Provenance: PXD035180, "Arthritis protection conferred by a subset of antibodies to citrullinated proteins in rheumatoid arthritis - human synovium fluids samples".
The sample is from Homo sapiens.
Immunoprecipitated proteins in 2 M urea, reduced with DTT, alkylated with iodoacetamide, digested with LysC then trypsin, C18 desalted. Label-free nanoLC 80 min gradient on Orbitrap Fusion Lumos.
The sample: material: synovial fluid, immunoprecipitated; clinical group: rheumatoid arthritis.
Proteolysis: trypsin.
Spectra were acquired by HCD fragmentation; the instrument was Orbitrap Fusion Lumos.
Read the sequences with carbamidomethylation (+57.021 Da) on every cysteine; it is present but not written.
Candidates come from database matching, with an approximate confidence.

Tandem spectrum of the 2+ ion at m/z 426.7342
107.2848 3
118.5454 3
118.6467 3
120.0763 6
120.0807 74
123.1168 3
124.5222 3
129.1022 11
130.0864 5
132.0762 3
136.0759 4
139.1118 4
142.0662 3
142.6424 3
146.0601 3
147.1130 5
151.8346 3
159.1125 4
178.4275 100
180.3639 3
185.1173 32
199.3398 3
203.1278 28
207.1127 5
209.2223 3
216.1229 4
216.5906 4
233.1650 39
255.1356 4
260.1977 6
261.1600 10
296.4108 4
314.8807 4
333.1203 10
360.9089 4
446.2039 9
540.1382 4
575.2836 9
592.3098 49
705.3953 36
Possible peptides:
* FLYPANK [0.70]
Assigned peaks: 147.1130: y1; 705.3953: y6; 261.1600: b2; 592.3098: b5; 129.1022: y1-H2O; 130.0864: y1-NH3; 575.2836: y5-NH3; 233.1650: a2; 446.2039: int. YPAN; 120.0807: Imm-F; 136.0759: Imm-Y